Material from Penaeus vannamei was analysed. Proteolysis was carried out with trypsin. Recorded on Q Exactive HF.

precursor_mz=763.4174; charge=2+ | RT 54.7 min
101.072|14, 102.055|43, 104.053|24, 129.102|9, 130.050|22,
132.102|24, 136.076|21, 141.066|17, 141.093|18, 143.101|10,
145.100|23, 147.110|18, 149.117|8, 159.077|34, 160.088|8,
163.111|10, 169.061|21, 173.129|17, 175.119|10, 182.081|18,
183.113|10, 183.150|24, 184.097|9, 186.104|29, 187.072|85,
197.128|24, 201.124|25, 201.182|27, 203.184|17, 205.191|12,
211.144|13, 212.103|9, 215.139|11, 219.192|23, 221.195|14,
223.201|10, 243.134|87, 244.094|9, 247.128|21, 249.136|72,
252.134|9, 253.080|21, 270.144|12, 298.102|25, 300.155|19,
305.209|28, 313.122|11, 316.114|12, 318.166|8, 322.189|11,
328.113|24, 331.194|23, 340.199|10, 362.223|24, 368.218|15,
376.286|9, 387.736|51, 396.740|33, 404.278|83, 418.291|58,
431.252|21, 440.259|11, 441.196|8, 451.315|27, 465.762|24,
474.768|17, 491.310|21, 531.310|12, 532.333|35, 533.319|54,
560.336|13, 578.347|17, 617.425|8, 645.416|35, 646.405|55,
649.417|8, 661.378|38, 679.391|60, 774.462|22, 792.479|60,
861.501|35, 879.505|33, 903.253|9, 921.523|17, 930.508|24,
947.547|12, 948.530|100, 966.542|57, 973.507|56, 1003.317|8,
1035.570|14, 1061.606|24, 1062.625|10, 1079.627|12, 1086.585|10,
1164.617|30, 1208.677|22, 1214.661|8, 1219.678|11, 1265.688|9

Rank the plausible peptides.
[iTRAQ8plex]-VSSTLSSLEGEL
Match confidence: almost certain, 99%
Also possible: -

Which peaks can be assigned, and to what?
mz,ion
102.055,E immonium
132.102,y_1
243.134,y_2-H2O
298.102,EGE-H2O internal
300.155,y_3-H2O
316.114,EGE internal
318.166,y_3
376.286,a_1
404.278,b_1
491.310,b_2
560.336,b_3-H2O
578.347,b_3
661.378,b_4-H2O
679.391,b_4
774.462,b_5-H2O
792.479,b_5
861.501,b_6-H2O
879.505,b_6
948.530,b_7-H2O
966.542,b_7
1061.606,b_8-H2O
1079.627,b_8
1208.677,b_9
1265.688,b_10

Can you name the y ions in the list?
y1 and y3.

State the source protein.
Arginine kinase Lit v 2 (B0FRF9), residues 152 to 163 (other genes whose proteins hold it: 3).